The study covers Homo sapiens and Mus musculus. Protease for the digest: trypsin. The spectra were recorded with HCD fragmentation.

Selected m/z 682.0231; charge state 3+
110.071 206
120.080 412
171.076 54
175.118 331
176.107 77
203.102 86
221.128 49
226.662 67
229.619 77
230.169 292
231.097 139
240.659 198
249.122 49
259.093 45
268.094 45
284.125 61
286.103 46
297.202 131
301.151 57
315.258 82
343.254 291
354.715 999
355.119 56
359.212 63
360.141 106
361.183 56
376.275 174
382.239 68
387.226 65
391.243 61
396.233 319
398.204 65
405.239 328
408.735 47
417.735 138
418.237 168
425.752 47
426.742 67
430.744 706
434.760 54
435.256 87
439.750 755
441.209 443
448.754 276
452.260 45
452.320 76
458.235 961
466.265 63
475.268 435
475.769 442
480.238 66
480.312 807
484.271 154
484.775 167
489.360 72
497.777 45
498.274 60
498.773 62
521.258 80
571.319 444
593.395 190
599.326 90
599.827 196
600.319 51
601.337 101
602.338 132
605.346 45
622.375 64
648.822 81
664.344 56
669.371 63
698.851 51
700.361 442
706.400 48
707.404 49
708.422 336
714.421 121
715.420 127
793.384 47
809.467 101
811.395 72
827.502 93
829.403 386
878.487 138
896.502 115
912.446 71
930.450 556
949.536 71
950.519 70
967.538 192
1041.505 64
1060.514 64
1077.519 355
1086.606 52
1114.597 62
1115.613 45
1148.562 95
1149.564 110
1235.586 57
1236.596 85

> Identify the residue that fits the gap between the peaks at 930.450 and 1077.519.
The interval measures 147.069 and matches phenylalanine (F), residue mass 147.068.

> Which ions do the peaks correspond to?
- 110.071: imm H
- 120.080: imm F
- 175.118: y(1)
- 203.102: TE-CO internal
- 221.128: FT-CO internal
- 229.619: y(4)²⁺
- 230.169: cleaved tag
- 231.097: TE internal
- 240.659: b(2)²⁺
- 249.122: FT internal
- 259.093: EE internal
- 284.125: PGE internal
- 297.202: b(3)²⁺
- 315.258: a(1)
- 343.254: b(1)
- 354.715: b(4)²⁺
- 360.141: TEE internal
- 361.183: y(3)
- 396.233: b(5)-H2O²⁺
- 405.239: b(5)²⁺
- 439.750: b(6)-H2O²⁺
- 441.209: y(4)-NH3
- 448.754: b(6)²⁺
- 452.320: a(2)
- 458.235: y(4)
- 475.268: b(7)-H2O²⁺
- 475.769: b(7)-H2O²⁺ isotope
- 480.312: b(2)
- 484.271: b(7)²⁺
- 484.775: b(7)²⁺ isotope
- 571.319: y(5)
- 593.395: b(3)
- 599.326: b(9)-H2O²⁺
- 700.361: y(6)
- 708.422: b(4)
- 809.467: b(5)
- 811.395: y(7)-H2O
- 829.403: y(7)
- 878.487: b(6)-H2O
- 896.502: b(6)
- 912.446: y(8)-H2O
- 930.450: y(8)
- 949.536: b(7)-H2O
- 967.538: b(7)
- 1077.519: y(9)
- 1086.606: a(8)
- 1114.597: b(8)
- 1148.562: y(10)
- 1149.564: y(10) isotope
- 1235.586: y(11)
- 1236.596: y(11) isotope

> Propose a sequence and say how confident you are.
(tmt)-IHLDTSAFTEELPGER
Confidence in the match: confident

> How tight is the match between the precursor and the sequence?
Against the calculated m/z of 682.0231, the error is -0.1 ppm.

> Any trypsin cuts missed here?
None were missed.

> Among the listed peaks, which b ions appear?
b1, b2, b3, b4, b5, b6, b7 and b8.

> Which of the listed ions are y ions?
y1, y3, y4, y5, y6, y7, y8, y9, y10 and y11.